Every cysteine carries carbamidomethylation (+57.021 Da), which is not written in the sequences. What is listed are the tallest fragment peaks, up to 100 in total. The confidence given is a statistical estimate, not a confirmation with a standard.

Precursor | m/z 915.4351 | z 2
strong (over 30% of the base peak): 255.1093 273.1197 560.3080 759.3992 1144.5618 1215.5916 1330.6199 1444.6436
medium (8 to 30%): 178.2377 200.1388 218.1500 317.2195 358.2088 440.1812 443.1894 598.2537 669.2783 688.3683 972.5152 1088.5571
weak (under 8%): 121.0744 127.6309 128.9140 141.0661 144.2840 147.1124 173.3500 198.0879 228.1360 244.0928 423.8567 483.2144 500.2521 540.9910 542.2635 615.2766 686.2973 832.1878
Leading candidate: GTNLNDAGDNVAQNEVAK (very strong)
Elemental formula: C73H120N24O31 | Theoretical neutral mass: 1828.8551 Da | Error: +0.3 ppm | Bond coverage: 12 of 17 | Observed mass: 1828.856 Da | Residues whose order the peaks leave open: G1-N3, G8-D9, N10-V11, N14-E15
Interpreted peaks: 147.1124: y1, 218.1500: y2, 317.2195: y3, 560.3080: y5, 688.3683: y6, 759.3992: y7, 972.5152: y9, 1144.5618: y11, 1215.5916: y12, 1330.6199: y13, 1444.6436: y14, 273.1197: b3, 500.2521: b5, 615.2766: b6, 686.2973: b7, 200.1388: y2-H2O, 141.0661: b2-H2O, 255.1093: b3-H2O, 483.2144: b5-NH3, 598.2537: b6-NH3, 669.2783: b7-NH3, 228.1360: internal NL, 244.0928: internal NE, 443.1894: internal AQNE

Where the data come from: Organisms in this study: Spodoptera frugiperda and Trichoplusia ni. Sample details: strain: High Five; material: cells; extract: tryptic peptides, high pH reversed-phase prefractionated; method: MaxQuant Andromeda peak list, HCD FTMS. For digestion, trypsin was used. These are deconvoluted peaks, so an ion of higher charge, the precursor included, can appear at its 1+ m/z.